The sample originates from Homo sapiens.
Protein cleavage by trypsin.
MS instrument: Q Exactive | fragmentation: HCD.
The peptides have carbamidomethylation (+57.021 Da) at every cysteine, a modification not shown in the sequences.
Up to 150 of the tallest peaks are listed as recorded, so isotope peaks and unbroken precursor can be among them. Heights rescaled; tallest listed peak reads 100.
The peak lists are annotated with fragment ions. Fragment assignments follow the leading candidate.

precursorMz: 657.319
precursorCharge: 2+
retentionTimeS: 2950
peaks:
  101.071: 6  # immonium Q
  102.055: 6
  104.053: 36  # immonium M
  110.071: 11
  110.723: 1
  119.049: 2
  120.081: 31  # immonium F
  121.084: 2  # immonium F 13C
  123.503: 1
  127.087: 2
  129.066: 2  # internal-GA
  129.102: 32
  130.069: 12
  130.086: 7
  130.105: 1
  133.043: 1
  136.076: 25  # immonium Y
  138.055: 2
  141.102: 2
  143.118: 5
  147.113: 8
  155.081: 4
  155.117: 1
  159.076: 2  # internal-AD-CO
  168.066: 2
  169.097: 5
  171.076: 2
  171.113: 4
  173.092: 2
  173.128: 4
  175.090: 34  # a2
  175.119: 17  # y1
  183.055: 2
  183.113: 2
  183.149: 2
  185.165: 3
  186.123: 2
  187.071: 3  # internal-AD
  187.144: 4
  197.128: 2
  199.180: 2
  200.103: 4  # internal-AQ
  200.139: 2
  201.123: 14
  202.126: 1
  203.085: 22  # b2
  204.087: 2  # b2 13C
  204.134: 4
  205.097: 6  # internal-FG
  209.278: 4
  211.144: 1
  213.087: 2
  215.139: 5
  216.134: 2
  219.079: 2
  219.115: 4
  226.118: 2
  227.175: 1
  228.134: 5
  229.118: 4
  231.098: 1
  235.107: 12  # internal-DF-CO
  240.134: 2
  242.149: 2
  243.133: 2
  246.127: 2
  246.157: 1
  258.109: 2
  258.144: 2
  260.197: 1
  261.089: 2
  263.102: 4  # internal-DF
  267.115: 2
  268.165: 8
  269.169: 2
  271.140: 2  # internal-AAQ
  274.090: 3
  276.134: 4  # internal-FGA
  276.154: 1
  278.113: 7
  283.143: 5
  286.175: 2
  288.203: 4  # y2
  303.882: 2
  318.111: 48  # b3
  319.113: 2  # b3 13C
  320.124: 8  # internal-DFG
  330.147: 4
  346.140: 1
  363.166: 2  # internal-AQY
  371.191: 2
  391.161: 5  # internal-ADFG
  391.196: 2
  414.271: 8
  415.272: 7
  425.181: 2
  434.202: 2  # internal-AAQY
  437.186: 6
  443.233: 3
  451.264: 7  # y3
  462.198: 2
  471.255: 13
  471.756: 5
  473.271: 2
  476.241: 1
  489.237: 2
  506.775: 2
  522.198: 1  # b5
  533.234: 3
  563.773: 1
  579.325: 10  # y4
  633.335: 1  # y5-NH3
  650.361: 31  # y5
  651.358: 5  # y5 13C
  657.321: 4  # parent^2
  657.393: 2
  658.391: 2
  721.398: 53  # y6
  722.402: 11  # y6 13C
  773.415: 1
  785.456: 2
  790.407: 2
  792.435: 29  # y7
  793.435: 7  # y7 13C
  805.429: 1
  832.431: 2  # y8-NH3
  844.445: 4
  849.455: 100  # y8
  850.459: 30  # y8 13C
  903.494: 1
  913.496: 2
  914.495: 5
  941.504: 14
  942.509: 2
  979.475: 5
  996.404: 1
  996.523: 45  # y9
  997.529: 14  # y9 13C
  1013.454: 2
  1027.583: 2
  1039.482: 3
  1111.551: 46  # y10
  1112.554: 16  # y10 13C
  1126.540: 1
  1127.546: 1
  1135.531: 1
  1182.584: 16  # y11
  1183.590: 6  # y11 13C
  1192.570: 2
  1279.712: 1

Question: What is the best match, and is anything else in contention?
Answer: {"MADFGAAAQYLR": 0.99}

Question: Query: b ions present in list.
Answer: b2, b3 and b5.

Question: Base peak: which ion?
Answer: The peak at m/z 849.455 belongs to y8, i.e. the last 8 residues (GAAAQYLR), charge 1+.

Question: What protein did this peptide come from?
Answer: Myosin-6 (MYH6, P13533), residues 6 to 17.

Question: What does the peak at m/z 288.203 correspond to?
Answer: The peak at m/z 288.203 is assigned to y2, which represents the last 2 residues (LR), charge 1+.